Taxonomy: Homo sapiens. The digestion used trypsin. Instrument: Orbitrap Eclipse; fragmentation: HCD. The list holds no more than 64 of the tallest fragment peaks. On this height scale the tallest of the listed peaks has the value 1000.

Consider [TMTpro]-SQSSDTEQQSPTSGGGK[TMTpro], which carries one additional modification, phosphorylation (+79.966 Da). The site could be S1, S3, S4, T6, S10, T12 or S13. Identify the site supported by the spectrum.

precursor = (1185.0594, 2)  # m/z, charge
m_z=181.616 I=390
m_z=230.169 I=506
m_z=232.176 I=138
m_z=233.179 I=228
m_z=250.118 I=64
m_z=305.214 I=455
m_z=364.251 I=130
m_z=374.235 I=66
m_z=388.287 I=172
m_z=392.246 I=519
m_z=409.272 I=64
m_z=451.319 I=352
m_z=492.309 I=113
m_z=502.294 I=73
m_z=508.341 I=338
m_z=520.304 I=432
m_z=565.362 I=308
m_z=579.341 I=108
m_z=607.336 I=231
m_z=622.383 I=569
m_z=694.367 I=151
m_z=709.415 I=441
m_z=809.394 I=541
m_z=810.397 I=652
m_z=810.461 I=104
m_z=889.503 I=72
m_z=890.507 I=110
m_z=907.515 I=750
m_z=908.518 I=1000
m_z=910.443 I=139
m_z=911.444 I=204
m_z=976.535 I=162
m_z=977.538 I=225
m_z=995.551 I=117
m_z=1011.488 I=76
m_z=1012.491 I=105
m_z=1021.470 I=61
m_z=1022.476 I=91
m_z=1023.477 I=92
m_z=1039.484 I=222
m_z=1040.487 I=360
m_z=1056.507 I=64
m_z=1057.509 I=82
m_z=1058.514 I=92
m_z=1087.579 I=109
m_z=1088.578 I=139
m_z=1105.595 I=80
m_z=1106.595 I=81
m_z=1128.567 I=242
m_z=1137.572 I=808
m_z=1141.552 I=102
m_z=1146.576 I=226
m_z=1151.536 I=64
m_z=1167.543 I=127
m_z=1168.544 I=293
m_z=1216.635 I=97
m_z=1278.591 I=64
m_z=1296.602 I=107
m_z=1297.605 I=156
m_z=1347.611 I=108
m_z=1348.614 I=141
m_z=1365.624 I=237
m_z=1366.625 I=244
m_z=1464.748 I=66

Agreement with y6 at 810.461 and y7 at 907.515 is found for S10 but not for T12. When tested against y5 at 709.415, y6 at 810.461 and y7 at 907.515, the placement at S10 holds and the placement at S13 does not. There is a fit between b6 at 910.443, b7 at 1039.484 and b8 at 1167.543 and S10, and none between b6 at 910.443, b7 at 1039.484 and b8 at 1167.543 and T6. Site assignment: S10 ([TMTpro]-SQSSDTEQQS[Phospho]PTSGGGK[TMTpro]).

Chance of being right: 99%
Identified fragments: 451.319 is y1, 508.341 is y2, 565.362 is y3, 622.383 is y4, 709.415 is y5, 810.461 is y6, 907.515 is y7, 392.246 is b1, 520.304 is b2, 607.336 is b3, 694.367 is b4, 809.394 is b5, 910.443 is b6, 1039.484 is b7, 1167.543 is b8, 889.503 is y7-H2O, 976.535 is y8-H3PO4, 1056.507 is y8-H2O, 502.294 is b2-H2O, 1021.470 is b7-H2O, 364.251 is a1, 492.309 is a2, 579.341 is a3, 1011.488 is a7, 305.214 is cleaved tag, 1057.509 is y8-H2O M+1, 1058.514 is y8-H2O M+2